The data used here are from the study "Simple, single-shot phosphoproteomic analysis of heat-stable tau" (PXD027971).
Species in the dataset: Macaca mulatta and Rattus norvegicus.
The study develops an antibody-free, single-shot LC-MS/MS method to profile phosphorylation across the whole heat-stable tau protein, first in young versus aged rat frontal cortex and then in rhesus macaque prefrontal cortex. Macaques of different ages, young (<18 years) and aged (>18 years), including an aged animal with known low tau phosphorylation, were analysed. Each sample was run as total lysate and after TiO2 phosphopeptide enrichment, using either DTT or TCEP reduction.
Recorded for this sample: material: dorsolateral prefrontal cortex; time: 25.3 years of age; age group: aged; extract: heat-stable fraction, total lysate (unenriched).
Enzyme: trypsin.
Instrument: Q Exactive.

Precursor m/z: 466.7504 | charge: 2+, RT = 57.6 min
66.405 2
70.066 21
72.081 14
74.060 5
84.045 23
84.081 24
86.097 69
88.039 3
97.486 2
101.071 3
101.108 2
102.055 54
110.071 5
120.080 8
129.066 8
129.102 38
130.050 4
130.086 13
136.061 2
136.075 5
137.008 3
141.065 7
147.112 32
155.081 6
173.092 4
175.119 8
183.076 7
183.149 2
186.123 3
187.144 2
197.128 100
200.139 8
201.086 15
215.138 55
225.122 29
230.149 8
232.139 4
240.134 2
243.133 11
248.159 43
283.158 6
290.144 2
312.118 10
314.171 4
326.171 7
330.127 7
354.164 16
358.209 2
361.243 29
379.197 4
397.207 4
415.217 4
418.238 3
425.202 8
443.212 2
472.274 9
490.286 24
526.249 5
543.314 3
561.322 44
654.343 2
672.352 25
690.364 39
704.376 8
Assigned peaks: 147.11 y1+; 248.16 y2+; 361.24 y3+; 490.29 y4+; 561.32 y5+; 690.36 y6+; 243.13 b2+; 443.21 b4+; 129.10 y1-H2O+; 130.09 y1-NH3+; 230.15 y2-H2O+; 472.27 y4-H2O+; 543.31 y5-H2O+; 672.35 y6-H2O+; 225.12 b2-H2O+; 354.16 b3-H2O+; 425.20 b4-H2O+; 102.06 a1+; 215.14 a2+; 415.22 a4+; 173.09 EA-CO internal; 183.08 EA-H2O internal; 201.09 EA internal; 312.12 EAE-H2O internal; 314.17 LEA internal; 330.13 EAE internal; 74.06 immonium T; 84.05 immonium E-H2O; 84.08 immonium K-NH3; 86.10 immonium L/I; 101.11 immonium K
Best hit: ELEAELTK
Posterior probability: 99%
Other candidates: none found
Modifications: none
Mass error: +0.0 ppm
Share of listed intensity explained: 71%
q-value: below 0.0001
Measured neutral mass: 931.486 Da
Order not fixed by the main ion series: E1-L2